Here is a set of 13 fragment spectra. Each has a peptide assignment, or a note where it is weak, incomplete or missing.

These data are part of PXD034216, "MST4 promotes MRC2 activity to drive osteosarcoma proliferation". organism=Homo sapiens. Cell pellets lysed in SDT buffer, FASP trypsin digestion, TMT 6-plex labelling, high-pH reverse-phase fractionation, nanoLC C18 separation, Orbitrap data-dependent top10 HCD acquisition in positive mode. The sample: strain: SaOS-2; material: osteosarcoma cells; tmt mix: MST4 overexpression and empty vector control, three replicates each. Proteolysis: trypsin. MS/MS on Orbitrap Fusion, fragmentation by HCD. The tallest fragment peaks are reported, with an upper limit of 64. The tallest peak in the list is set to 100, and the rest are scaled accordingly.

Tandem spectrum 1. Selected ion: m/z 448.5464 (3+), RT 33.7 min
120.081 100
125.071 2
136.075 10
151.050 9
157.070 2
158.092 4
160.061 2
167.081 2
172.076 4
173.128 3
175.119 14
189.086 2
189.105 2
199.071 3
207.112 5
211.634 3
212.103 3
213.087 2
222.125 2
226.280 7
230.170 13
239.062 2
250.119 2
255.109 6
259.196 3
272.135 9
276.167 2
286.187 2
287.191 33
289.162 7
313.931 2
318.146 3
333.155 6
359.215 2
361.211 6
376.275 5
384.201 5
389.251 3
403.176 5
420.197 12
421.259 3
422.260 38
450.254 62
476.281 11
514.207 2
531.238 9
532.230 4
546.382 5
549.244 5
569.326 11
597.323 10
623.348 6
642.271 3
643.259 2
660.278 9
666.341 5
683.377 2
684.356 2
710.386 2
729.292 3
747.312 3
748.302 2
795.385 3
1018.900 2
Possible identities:
1. (tmt)-GYFSE(-h2o)EMNR - 65%
2. (tmt)-GYFSEE(-h2o)MNR - 25%
The doubt is over which residue is modified.
Peak assignments for the first candidate: 120.081 [imm(F)] | 136.075 [imm(Y)] | 158.092 [y1-NH3] | 175.119 [y1] | 199.071 [int(SE(-h2o))] | 230.170 [intact tag] | 259.196 [a1] | 272.135 [y2-NH3] | 287.191 [b1] | 289.162 [y2] | 403.176 [y3-NH3] | 420.197 [y3] | 422.260 [a2] | 450.254 [b2] | 531.238 [y4-H2O] | 549.244 [y4] | 569.326 [a3] | 597.323 [b3] | 642.271 [y5-H2O] | 660.278 [y5] | 666.341 [b4-H2O] | 684.356 [b4] | 729.292 [y6-H2O] | 747.312 [y6] | 795.385 [b5]

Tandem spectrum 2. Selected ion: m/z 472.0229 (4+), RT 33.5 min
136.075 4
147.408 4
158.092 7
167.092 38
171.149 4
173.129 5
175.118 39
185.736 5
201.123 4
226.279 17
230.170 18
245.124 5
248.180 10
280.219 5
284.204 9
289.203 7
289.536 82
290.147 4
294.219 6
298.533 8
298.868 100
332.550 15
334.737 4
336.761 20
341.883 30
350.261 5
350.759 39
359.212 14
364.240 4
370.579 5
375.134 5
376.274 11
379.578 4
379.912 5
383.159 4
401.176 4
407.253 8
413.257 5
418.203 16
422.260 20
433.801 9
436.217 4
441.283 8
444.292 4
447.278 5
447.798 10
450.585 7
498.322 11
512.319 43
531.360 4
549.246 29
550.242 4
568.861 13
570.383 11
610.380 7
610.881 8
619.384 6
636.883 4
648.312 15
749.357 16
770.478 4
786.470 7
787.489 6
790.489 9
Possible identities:
1. (tmt)-K(tmt)LH(cam)ELTVMQDR - 75%
Peak assignments: 158.092 [y1-NH3] | 173.129 [int(TV-CO)] | 175.118 [y1] | 201.123 [int(TV)] | 230.170 [intact tag] | 290.147 [y2] | 294.219 [b1^2] | 298.868 [b3^3] | 341.883 [b4^3] | 350.759 [b2^2] | 375.134 [int(MQD)] | 379.578 [b5^3] | 379.912 [b5^3+i] | 401.176 [y3-NH3] | 413.257 [b6^3] | 418.203 [y3] | 447.798 [b3^2] | 512.319 [b4^2] | 549.246 [y4] | 568.861 [b5^2] | 610.380 [b6-H2O^2] | 610.881 [b6-H2O^2+i] | 619.384 [b6^2] | 648.312 [y5] | 749.357 [y6]

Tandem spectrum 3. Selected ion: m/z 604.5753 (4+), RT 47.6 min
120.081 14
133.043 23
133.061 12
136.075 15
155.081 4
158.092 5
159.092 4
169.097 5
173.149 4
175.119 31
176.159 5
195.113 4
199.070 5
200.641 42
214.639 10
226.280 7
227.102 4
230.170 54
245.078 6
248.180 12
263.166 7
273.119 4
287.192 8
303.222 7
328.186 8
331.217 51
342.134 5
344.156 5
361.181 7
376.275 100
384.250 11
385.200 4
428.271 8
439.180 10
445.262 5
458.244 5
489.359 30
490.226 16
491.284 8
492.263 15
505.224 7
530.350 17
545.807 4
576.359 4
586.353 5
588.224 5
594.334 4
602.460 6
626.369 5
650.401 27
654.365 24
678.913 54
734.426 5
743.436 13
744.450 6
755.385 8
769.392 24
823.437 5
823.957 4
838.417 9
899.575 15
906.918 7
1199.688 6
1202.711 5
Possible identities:
1. (tmt)-TPPEDC(cam)EGPFRPAEILK(tmt) as its M+1 isotope - 99%
Modified residues: a TMT 6/10/11-plex tag on the N-terminus, carbamidomethylation on C6 and a TMT 6/10/11-plex tag on K17
Order not shown by the fragments: P3-E4, P9-R11, P12-E14
Peak assignments: 120.081 [imm(F)] | 133.043 [imm(C(cam))] | 155.081 [int(GP)] | 169.097 [int(PA)] | 195.113 [int(PP)] | 227.102 [int(PE)] | 230.170 [intact tag] | 245.078 [int(ED)] | 303.222 [a1] | 331.217 [b1] | 376.275 [y1] | 428.271 [b2] | 439.180 [int(PPED)] | 489.359 [y2] | 626.369 [a4] | 650.401 [y9^2] | 654.365 [b4] | 678.913 [y10^2] | 734.426 [y11-H2O^2] | 743.436 [y11^2] | 769.392 [b5] | 899.575 [y6] | 906.918 [b14^2]

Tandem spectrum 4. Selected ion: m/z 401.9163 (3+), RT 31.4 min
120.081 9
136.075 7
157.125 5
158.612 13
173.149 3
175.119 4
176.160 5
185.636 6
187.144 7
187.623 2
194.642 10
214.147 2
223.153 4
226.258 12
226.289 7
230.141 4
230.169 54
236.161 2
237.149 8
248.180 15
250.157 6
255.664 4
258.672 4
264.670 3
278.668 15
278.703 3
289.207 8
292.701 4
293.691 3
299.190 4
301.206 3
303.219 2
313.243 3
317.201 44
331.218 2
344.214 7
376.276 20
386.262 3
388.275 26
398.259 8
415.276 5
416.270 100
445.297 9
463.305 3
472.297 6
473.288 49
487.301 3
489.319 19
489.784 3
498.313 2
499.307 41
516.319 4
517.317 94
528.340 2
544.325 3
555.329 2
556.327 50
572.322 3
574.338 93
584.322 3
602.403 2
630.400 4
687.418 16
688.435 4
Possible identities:
1. (tmt)-SVTLES(-h2o)K(tmt) - 55%
2. (tmt)-SVTLE(-h2o)SK(tmt) - 35%
The doubt is over which residue is modified.
Peak assignments for the first candidate: 214.147 [y2-H2O^2] | 223.153 [y2^2] | 230.169 [intact tag] | 278.668 [y3-H2O^2] | 289.207 [a1] | 317.201 [b1] | 344.214 [y4^2] | 376.276 [y1] | 388.275 [a2] | 398.259 [b2-H2O] | 416.270 [b2] | 445.297 [y2] | 489.319 [a3] | 499.307 [b3-H2O] | 517.317 [b3] | 556.327 [y3-H2O] | 574.338 [y3] | 602.403 [a4] | 630.400 [b4] | 687.418 [y4]

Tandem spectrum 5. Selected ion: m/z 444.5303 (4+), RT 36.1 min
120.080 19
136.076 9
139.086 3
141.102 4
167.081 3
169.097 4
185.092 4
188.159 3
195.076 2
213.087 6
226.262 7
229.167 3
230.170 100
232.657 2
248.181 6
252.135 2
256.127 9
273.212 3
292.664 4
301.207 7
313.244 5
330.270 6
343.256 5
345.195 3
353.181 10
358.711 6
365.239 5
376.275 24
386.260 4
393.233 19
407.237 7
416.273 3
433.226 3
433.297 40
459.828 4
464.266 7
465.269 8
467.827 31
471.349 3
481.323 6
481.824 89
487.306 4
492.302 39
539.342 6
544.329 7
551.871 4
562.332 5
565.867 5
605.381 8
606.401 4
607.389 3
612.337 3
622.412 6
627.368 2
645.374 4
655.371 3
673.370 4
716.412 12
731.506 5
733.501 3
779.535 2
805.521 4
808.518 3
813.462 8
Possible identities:
1. (tmt)-YVLK(tmt)PAT(-h2o)EGK(tmt) - 90%
Modified residues: a TMT 6/10/11-plex tag on the N-terminus, a TMT 6/10/11-plex tag on K4, dehydration on T7 and a TMT 6/10/11-plex tag on K10
Precursor mass error: -2.3 ppm
Order not shown by the fragments: none
Peak assignments: 136.076 [imm(Y)] | 141.102 [int(PA-CO)] | 169.097 [int(PA)] | 185.092 [int(T(-h2o)E-CO)] | 195.076 [int(T(-h2o)E-H2O)] | 213.087 [int(T(-h2o)E)] | 230.170 [intact tag] | 252.135 [int(PAT(-h2o))] | 358.711 [y5^2] | 365.239 [a1] | 376.275 [y1] | 393.233 [b1] | 407.237 [y6^2] | 416.273 [y2-NH3] | 433.297 [y2] | 471.349 [int(LK(tmt))] | 481.824 [b4^2] | 492.302 [b2] | 544.329 [y3-H2O] | 562.332 [y3] | 565.867 [b6^2] | 605.381 [b3] | 607.389 [b7^2] | 627.368 [y4-H2O] | 645.374 [y4] | 716.412 [y5] | 813.462 [y6]

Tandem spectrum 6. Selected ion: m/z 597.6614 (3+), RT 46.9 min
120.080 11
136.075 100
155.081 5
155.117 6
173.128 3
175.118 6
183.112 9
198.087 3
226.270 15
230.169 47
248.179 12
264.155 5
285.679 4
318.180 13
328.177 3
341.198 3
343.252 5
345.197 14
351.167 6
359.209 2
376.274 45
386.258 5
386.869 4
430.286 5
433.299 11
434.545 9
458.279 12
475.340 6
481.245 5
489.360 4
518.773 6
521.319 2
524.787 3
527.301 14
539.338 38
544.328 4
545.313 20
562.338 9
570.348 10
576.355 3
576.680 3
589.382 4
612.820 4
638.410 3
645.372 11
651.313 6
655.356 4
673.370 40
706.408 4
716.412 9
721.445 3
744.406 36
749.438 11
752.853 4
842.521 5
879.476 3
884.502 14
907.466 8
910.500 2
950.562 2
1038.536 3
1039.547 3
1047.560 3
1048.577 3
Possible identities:
1. (tmt)-DISQAYYT(-h2o)VYK(tmt) - 90%
Modified residues: a TMT 6/10/11-plex tag on the N-terminus, dehydration on T8 and a TMT 6/10/11-plex tag on K11
Precursor mass error: -1.8 ppm
Order not shown by the fragments: none
Peak assignments: 136.075 [imm(Y)] | 155.117 [int(T(-h2o)V-CO)] | 183.112 [int(T(-h2o)V)] | 230.169 [intact tag] | 345.197 [b1] | 376.274 [y1] | 430.286 [a2] | 458.279 [b2] | 527.301 [b3-H2O] | 539.338 [y2] | 545.313 [b3] | 638.410 [y3] | 645.372 [a4] | 655.356 [b4-H2O] | 673.370 [b4] | 716.412 [a5] | 721.445 [y4] | 744.406 [b5] | 879.476 [a6] | 884.502 [y5] | 907.466 [b6] | 1047.560 [y6]

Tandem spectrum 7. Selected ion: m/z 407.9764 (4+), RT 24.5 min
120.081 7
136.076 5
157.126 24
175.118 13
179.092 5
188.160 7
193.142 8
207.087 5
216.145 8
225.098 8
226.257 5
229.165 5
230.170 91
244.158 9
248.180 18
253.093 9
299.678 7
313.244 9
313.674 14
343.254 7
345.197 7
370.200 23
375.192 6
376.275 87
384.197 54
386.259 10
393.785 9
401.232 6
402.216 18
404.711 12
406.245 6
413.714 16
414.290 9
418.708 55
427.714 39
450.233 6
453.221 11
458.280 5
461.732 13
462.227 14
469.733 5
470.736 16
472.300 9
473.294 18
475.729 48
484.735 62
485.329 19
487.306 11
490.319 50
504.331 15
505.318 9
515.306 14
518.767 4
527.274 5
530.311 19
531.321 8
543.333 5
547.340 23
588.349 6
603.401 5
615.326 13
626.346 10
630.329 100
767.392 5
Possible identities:
1. (tmt)-DGIDHSNIGNK(tmt) as its M+1 isotope - 99%
Modified residues: a TMT 6/10/11-plex tag on the N-terminus and a TMT 6/10/11-plex tag on K11
Order not shown by the fragments: none
Peak assignments: 207.087 [int(HS-H2O)] | 225.098 [int(HS)] | 230.170 [intact tag] | 253.093 [int(DH)] | 345.197 [b1] | 375.192 [b5-H2O^2] | 376.275 [y1] | 384.197 [b5^2] | 402.216 [b2] | 418.708 [b6-H2O^2] | 427.714 [b6^2] | 473.294 [y2-NH3] | 475.729 [b7-H2O^2] | 484.735 [b7^2] | 487.306 [a3] | 490.319 [y2] | 515.306 [b3] | 530.311 [y3-NH3] | 547.340 [y3] | 630.329 [b4] | 767.392 [b5]

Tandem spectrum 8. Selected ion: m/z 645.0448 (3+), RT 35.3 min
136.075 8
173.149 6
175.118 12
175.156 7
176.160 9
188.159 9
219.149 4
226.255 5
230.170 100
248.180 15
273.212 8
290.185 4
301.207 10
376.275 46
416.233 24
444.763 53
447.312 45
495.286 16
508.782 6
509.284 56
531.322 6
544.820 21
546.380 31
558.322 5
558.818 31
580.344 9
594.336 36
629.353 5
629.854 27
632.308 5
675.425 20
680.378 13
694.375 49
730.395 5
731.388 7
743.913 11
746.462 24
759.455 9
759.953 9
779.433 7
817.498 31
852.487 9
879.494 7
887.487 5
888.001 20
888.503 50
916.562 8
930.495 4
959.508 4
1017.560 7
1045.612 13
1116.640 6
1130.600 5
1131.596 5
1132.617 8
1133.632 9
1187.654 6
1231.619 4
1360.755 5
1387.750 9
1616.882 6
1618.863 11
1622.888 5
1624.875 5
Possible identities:
1. (tmt)-ADK(tmt)N(deam)EVAAEVAK(tmt) - 99%
Modified residues: a TMT 6/10/11-plex tag on the N-terminus, a TMT 6/10/11-plex tag on K3, deamidation on N4 and a TMT 6/10/11-plex tag on K12
Precursor mass error: -0.6 ppm
Order not shown by the fragments: K3-N4
Peak assignments: 230.170 [intact tag] | 273.212 [a1] | 301.207 [b1] | 376.275 [y1] | 416.233 [b2] | 444.763 [b4^2] | 447.312 [y2] | 509.284 [b5^2] | 546.380 [y3] | 558.818 [b6^2] | 594.336 [b7^2] | 629.854 [b8^2] | 675.425 [y4] | 694.375 [b9^2] | 743.913 [b10^2] | 746.462 [y5] | 759.455 [y10^2] | 759.953 [y10^2+i] | 779.433 [b11^2] | 817.498 [y6] | 916.562 [y7] | 1017.560 [b5] | 1045.612 [y8] | 1116.640 [b6] | 1187.654 [b7] | 1387.750 [b9]

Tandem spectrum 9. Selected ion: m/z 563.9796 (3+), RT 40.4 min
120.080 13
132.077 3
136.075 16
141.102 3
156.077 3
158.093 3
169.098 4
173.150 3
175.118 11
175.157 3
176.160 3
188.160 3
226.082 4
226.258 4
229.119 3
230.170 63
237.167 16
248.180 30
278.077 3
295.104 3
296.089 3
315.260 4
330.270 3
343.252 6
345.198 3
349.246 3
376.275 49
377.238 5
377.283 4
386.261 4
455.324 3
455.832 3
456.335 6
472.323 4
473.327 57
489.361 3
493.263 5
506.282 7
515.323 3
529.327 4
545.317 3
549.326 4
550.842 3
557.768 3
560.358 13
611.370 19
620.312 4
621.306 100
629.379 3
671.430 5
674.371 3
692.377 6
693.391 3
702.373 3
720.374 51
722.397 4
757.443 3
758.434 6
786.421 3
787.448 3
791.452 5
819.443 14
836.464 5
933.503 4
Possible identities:
1. (tmt)-FEDVVNQS(-h2o)SPK(tmt) - 90%
Modified residues: a TMT 6/10/11-plex tag on the N-terminus, dehydration on S8 and a TMT 6/10/11-plex tag on K11
Precursor mass error: +1.8 ppm
Order not shown by the fragments: none
Peak assignments: 120.080 [imm(F)] | 230.170 [intact tag] | 237.167 [y2^2] | 349.246 [a1] | 376.275 [y1] | 377.238 [b1] | 473.327 [y2] | 506.282 [b2] | 560.358 [y3] | 611.370 [y4-H2O] | 621.306 [b3] | 629.379 [y4] | 692.377 [a4] | 720.374 [b4] | 757.443 [y5] | 791.452 [a5] | 819.443 [b5]

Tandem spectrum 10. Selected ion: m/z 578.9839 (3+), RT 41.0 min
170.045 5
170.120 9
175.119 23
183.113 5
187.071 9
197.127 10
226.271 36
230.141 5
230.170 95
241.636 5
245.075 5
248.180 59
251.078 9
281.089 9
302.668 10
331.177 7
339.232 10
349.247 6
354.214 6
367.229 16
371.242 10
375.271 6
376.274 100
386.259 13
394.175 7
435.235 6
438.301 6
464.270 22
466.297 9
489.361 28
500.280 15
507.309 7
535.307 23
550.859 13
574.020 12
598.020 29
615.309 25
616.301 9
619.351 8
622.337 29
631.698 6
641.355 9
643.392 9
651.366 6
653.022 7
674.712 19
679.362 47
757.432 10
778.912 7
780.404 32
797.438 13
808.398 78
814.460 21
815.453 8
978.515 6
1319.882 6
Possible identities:
1. (tmt)-FSASGELGNGN(-nh3)IK(tmt) - 50%
2. (tmt)-FSASGELGN(-nh3)GNIK(tmt) - 20%
The doubt is over which residue is modified.
Peak assignments for the first candidate: 230.170 [intact tag] | 349.247 [a1] | 376.274 [y1] | 464.270 [b2] | 489.361 [y2] | 507.309 [a3] | 535.307 [b3] | 622.337 [b4] | 643.392 [y4] | 651.366 [a5] | 679.362 [b5] | 757.432 [y5] | 780.404 [a6] | 797.438 [y6-NH3] | 808.398 [b6] | 814.460 [y6] | 978.515 [b8]

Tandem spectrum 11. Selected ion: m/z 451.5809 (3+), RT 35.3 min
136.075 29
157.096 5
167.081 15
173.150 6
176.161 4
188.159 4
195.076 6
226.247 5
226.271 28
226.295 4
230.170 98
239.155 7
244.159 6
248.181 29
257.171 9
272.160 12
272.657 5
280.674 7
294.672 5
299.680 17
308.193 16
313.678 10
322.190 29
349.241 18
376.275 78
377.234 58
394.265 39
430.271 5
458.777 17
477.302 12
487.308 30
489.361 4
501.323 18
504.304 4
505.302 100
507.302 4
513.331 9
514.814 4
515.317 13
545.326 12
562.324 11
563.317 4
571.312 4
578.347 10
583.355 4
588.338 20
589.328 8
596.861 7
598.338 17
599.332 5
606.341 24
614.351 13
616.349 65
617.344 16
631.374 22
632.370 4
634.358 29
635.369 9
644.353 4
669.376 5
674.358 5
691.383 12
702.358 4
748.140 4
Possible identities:
1. (tmt)-FQTMEE(-h2o)K(tmt) - 65%
2. (tmt)-FQTME(-h2o)EK(tmt) - 15%
3. (tmt)-FQT(-h2o)MEEK(tmt) - 5%
The doubt is over which residue is modified.
Peak assignments for the first candidate: 230.170 [intact tag] | 244.159 [y2^2] | 349.241 [a1] | 376.275 [y1] | 377.234 [b1] | 477.302 [a2] | 487.308 [y2] | 505.302 [b2] | 578.347 [a3] | 588.338 [b3-H2O] | 589.328 [b3-NH3] | 598.338 [y3-H2O] | 599.332 [y3-NH3] | 606.341 [b3] | 616.349 [y3]

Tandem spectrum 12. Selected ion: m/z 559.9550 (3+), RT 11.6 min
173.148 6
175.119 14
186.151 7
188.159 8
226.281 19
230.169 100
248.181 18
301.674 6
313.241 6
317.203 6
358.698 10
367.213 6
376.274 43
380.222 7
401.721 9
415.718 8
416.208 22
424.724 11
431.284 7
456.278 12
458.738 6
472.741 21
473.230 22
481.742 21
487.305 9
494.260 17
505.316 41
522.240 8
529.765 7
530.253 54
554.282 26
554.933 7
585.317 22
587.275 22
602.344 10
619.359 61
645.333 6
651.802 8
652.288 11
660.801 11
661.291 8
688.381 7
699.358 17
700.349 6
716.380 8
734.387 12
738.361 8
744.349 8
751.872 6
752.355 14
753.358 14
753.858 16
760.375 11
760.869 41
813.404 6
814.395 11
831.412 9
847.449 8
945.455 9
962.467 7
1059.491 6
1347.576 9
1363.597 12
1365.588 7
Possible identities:
1. (tmt)-SRENNNN(deam)NEK(tmt) - 50%
2. (tmt)-SRENN(deam)NNNEK(tmt) - 45%
The doubt is over which residue is modified.
Peak assignments for the first candidate: 230.169 [intact tag] | 301.674 [b3^2] | 317.203 [b1] | 358.698 [b4^2] | 376.274 [y1] | 415.718 [b5^2] | 416.208 [y5-NH3^2] | 424.724 [y5^2] | 456.278 [b2-NH3] | 472.741 [b6^2] | 473.230 [y6-NH3^2] | 481.742 [y6^2] | 487.305 [y2-H2O] | 505.316 [y2] | 530.253 [b7^2] | 554.282 [p-NH3^3] | 585.317 [b3-NH3] | 587.275 [b8^2] | 602.344 [b3] | 619.359 [y3] | 651.802 [b9^2] | 699.358 [b4-NH3] | 716.380 [b4] | 734.387 [y4] | 813.404 [b5-NH3] | 831.412 [y5-NH3] | 945.455 [y6-NH3] | 962.467 [y6] | 1059.491 [b7]

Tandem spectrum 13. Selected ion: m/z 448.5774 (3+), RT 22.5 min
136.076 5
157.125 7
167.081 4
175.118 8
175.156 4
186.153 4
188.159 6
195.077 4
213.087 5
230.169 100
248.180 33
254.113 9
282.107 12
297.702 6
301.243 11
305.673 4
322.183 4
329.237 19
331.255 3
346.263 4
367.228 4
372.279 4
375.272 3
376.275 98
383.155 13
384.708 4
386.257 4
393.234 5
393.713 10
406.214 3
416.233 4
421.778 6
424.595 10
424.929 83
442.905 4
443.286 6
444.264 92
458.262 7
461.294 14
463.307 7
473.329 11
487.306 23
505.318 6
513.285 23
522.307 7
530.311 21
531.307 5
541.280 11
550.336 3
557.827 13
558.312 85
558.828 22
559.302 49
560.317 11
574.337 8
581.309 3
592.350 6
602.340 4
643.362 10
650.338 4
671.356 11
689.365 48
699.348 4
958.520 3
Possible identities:
1. (tmt)-VDNPD(-h2o)SEK(tmt) - 75%
2. (tmt)-VDNPDS(-h2o)EK(tmt) - 15%
The doubt is over which residue is modified.
Peak assignments for the first candidate: 167.081 [int(PD(-h2o)-CO)] | 195.077 [int(PD(-h2o))] | 230.169 [intact tag] | 282.107 [int(PD(-h2o)S)] | 301.243 [a1] | 329.237 [b1] | 376.275 [y1] | 384.708 [y5-H2O^2] | 393.713 [y5^2] | 442.905 [p-NH3^3] | 444.264 [b2] | 487.306 [y2-H2O] | 505.318 [y2] | 530.311 [a3] | 541.280 [b3-NH3] | 558.312 [b3] | 574.337 [y3-H2O] | 592.350 [y3] | 671.356 [y4-H2O] | 689.365 [y4]